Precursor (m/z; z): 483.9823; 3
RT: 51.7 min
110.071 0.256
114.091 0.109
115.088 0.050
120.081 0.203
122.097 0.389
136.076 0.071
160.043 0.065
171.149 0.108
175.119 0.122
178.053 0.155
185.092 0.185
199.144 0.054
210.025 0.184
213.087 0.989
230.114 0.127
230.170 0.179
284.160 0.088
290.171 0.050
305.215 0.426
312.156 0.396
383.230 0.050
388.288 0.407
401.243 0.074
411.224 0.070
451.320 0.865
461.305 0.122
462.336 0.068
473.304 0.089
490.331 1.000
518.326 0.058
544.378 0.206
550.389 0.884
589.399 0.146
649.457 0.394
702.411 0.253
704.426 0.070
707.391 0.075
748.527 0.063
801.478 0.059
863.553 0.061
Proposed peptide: GK(tmtpro)PDVVVK(tmtpro) [99%]
Precursor error: +2.7 ppm
Matched intensity: 65%
Cleavages seen: 6 of 7
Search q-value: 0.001
Protein's organism: Mus musculus
Marked peaks: b2 490.331; int PD 213.087; y2 550.389; y1 451.320; whole tag 305.215; int PDV 312.156; y3 649.457; b4 702.411; int PD-CO 185.092; int VV-CO 171.149; b2-NH3 473.304; b5²⁺ 401.243; int PDVV 411.224; a2 462.336; y4 748.527; y5 863.553; b5 801.478; int VV 199.144

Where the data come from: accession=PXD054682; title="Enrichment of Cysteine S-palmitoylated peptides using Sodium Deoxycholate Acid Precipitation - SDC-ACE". The study's record names Acyrthosiphon pisum and Mus musculus. Sample conditions: material: tissue membrane protein fraction (pooled TMT mix of six tissues); tmt channels: kidney, heart, brain, liver, brown adipose tissue, white adipose tissue (2 replicates each), tissue mixture; extract: SDC-ACE enriched de-palmitoylated peptides; method: TMTpro labelling, high pH RP fractionation, Orbitrap Exploris 480, HCD; fraction: high pH fraction 04. For digestion, trypsin was used. The fragments were produced by HCD.